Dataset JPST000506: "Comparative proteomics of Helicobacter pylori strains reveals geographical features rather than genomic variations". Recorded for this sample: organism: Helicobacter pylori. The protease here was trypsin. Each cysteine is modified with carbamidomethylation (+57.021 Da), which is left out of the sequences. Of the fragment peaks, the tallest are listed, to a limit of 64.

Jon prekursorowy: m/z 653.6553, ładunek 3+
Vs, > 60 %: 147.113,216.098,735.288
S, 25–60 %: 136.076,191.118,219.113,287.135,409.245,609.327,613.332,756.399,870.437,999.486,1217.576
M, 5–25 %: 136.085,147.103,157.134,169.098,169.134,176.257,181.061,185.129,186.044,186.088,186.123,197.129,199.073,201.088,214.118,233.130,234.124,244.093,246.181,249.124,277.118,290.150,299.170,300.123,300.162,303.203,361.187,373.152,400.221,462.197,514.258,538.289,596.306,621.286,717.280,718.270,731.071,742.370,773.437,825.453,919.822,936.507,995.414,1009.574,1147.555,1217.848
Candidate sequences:
#1 SQALNVEAFENFAEYVK, firm
Modified residues: none; Elemental formula: C89H131N21O29; Mass error: +1.0 ppm; Explained intensity: 67%; Bonds covered: 14 of 16; Protein: Aminopeptidase HP_1037 (HP_1037, O25681); Location: 135-151; Observed mass: 1957.944 Da; Residues whose order the peaks leave open: S1-Q2, A8-F9
Fragment matches: {"y1": 147.113, "y2": 246.181, "y3": 409.245, "y4": 538.289, "y5": 609.327, "y6": 756.399, "y7": 870.437, "y8": 999.486, "y10": 1217.576, "b2": 216.098, "b3": 287.135, "b4": 400.221, "b5": 514.258, "b6": 613.332, "b7": 742.370, "b2-NH3": 199.073, "b6-NH3": 596.306, "internal-AL-CO": 157.134, "internal-AL": 185.129, "internal-NV-CO": 186.123, "internal-AF-CO": 191.118, "internal-EA": 201.088, "internal-NV": 214.118, "internal-AF": 219.113, "internal-EN": 244.093, "internal-FE-CO": 249.124, "internal-FE": 277.118, "internal-ALN": 299.170, "internal-AFEN": 462.197, "imm Y": 136.076}